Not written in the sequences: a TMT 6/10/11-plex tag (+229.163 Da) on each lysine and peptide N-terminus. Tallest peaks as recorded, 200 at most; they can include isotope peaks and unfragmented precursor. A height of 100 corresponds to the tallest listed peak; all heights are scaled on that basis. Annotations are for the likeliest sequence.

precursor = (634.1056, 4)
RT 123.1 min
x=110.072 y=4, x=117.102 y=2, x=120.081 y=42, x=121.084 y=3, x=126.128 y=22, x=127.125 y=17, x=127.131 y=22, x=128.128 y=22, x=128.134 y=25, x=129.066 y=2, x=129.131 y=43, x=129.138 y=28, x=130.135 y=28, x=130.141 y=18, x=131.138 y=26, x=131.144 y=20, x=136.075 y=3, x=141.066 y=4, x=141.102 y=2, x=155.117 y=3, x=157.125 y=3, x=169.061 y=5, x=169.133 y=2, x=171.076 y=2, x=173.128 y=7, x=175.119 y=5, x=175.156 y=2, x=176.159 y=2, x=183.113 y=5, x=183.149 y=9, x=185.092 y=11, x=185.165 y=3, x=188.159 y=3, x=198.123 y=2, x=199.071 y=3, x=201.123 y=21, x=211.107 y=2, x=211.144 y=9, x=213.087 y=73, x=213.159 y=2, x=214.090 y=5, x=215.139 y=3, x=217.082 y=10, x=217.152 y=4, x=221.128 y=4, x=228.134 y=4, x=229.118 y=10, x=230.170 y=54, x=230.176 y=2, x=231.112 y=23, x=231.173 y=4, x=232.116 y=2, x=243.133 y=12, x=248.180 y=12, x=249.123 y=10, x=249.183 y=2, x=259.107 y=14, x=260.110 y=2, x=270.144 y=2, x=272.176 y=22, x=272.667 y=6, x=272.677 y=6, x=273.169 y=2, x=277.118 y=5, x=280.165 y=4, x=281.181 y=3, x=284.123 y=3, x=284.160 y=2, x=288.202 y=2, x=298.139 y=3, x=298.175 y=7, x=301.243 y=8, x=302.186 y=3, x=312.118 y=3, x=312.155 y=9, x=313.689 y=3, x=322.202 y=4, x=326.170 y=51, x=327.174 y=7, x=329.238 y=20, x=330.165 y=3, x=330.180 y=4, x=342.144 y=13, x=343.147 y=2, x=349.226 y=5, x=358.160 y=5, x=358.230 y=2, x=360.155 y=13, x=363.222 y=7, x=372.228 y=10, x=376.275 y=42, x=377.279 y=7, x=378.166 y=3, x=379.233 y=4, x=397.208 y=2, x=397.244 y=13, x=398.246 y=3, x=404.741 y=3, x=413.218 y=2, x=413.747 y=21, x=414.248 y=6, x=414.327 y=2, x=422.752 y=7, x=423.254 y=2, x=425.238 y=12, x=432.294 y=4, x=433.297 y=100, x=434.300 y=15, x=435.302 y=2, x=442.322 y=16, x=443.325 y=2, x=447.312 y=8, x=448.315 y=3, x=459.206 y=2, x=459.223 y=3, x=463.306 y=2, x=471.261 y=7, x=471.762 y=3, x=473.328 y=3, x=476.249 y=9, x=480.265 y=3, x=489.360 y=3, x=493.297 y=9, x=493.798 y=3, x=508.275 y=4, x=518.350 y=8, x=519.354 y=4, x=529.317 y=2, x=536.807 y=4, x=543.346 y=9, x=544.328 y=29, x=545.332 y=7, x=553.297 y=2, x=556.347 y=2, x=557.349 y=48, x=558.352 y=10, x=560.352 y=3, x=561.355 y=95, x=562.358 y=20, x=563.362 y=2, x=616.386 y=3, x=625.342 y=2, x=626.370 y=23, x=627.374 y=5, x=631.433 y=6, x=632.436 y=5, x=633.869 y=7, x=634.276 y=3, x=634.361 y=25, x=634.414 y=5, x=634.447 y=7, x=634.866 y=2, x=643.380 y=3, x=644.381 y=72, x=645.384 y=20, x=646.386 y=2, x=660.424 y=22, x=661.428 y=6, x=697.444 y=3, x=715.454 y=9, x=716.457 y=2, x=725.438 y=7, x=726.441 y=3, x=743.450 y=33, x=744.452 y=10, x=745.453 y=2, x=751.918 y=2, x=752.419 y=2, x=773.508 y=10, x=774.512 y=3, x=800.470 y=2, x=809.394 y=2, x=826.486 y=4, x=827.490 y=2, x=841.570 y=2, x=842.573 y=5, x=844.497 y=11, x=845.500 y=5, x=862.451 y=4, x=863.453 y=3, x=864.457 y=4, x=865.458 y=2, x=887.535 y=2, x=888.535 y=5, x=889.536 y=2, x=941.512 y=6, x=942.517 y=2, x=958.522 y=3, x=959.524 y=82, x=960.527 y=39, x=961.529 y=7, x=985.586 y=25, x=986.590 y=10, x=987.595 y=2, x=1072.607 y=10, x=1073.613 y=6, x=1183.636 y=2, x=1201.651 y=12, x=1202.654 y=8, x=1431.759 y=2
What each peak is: 376.275 [y1 +K], 433.297 [y2 +G], 217.152 [y2++], 561.355 [y3 +Q], 281.181 [y3++], 660.424 [y4 +V], 773.508 [y5 +L], 888.535 [y6 +D], 985.586 [y7 +P], 493.297 [y7++], 329.238 [b1 +V], 442.322 [b2 +I], 557.349 [b3 +D], 644.381 [b4 +S], 743.450 [b5 +V], 844.497 [b6 +T], 959.524 [b7 +D], 1072.607 [b8 +L], 1201.651 [b9 +E], 543.346 [y3-H2O], 544.328 [y3-NH3], 272.667 [y3-NH3++], 322.202 [y4-NH3++], 626.370 [b4-H2O], 725.438 [b5-H2O], 826.486 [b6-H2O], 941.512 [b7-H2O], 1183.636 [b9-H2O], 1431.759 [b11-H2O], 301.243 [a1], 414.327 [a2], 616.386 [a4], 715.454 [a5], 173.128 [VT-CO internal], 183.113 [VT-H2O internal], 185.092 [PD-CO internal], 185.165 [LV-CO internal], 199.071 [TD-H2O internal], 201.123 [VT internal], 213.087 [PD internal], 213.159 [LV internal], 215.139 [LE-CO internal], 217.082 [TD internal], 221.128 [FT-CO internal], 228.134 [VQ internal], 229.118 [ID internal], 231.112 [FT-H2O internal], 243.133 [LE internal], 249.123 [FT internal], 259.107 [EF-H2O internal], 277.118 [EF internal], 280.165 [TVP-H2O internal], 298.175 [TVP internal], 312.155 [VPD internal], 326.170 [PDL internal], 330.165 [TDL internal], 358.160 [DLE internal], 360.155 [EFT-H2O internal], 378.166 [EFT internal], 425.238 [VPDL internal], 459.206 [TDLE internal], 553.297 [PDLVQ internal], 120.081 [imm(F)], 230.170 [intact tag], 126.128 [reporter], 127.125 [reporter], 127.131 [reporter], 128.128 [reporter], 128.134 [reporter], 129.131 [reporter], 129.138 [reporter], 130.135 [reporter], 130.141 [reporter], 131.138 [reporter], 131.144 [reporter], 121.084 [imm(F) iso1], 214.090 [PD internal iso1], 231.173 [intact tag iso1], 232.116 [FT-H2O internal iso1], 260.110 [EF-H2O internal iso1], 273.169 [y3-NH3++ iso1], 327.174 [PDL internal iso1], 377.279 [y1 iso1], 434.300 [y2 iso1], 435.302 [y2 iso2], 443.325 [b2 iso1], 493.798 [y7++ iso1], 545.332 [y3-NH3 iso1], 558.352 [b3 iso1], 562.358 [y3 iso1], 563.362 [y3 iso2], 627.374 [b4-H2O iso1], 645.384 [b4 iso1], 646.386 [b4 iso2], 661.428 [y4 iso1], 716.457 [a5 iso1], 726.441 [b5-H2O iso1], 744.452 [b5 iso1], 745.453 [b5 iso2], 774.512 [y5 iso1], 827.490 [b6-H2O iso1], 845.500 [b6 iso1], 889.536 [y6 iso1], 942.517 [b7-H2O iso1], 960.527 [b7 iso1], 961.529 [b7 iso2], 986.590 [y7 iso1], 987.595 [y7 iso2], 1073.613 [b8 iso1], 1202.654 [b9 iso1]
Peptide call: VIDSVTDLEFTVPDLVQGK
Confidence in the match: 99%
Modified residues: only the fixed ones | Error: -6.3 ppm | Explained intensity: 80% | Cleavages seen: 16 of 18 | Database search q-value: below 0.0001 | Protein match: Titin (TTN, A0A5F5PKC5) | Precursor neutral mass: 2532.393 Da | Order taken from the database: F10-V12

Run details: The sample comes from Equus caballus. Sample details: strain: Thoroughbred; material: gluteus medius muscle; mixed groups: 5 RER-susceptible and 5 control horses in one TMT11 multiplex. Cleavage enzyme: trypsin. The instrument was Q Exactive HF.